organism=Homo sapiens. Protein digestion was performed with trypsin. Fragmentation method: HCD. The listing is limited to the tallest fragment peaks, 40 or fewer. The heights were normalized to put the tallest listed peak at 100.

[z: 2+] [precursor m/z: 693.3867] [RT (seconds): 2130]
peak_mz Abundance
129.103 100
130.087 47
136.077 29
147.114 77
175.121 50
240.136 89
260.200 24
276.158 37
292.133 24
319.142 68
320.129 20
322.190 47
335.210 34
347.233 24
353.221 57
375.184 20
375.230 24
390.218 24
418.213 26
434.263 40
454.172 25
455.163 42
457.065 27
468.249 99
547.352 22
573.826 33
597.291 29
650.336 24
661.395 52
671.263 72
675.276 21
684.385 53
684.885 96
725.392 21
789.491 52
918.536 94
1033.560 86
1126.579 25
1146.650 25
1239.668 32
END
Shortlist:
1. (pyro)-QKIDEKNLSSIK: confident
Formula: C60H104N16O21; Theoretical neutral mass: 1384.7562 Da; Mass error: +1.9 ppm; Explained intensity: 70%; Bonds covered: 10 of 11; Organism: Homo sapiens; Measured neutral mass: 1384.759 Da; Order taken from the database: Q1-K2
Ions assigned: 147.114 (y1); 260.200 (y2); 347.233 (y3); 434.263 (y4); 547.352 (y5); 661.395 (y6); 789.491 (y7); 918.536 (y8); 1033.560 (y9); 1146.650 (y10); 573.826 (y10^2); 240.136 (b2); 353.221 (b3); 468.249 (b4); 597.291 (b5); 725.392 (b6); 1126.579 (b10); 1239.668 (b11); 129.103 (y1-H2O); 130.087 (y1-NH3); 322.190 (y6-H2O^2); 335.210 (b3-H2O); 684.385 (prec-H2O^2); 684.885 (prec-NH3^2)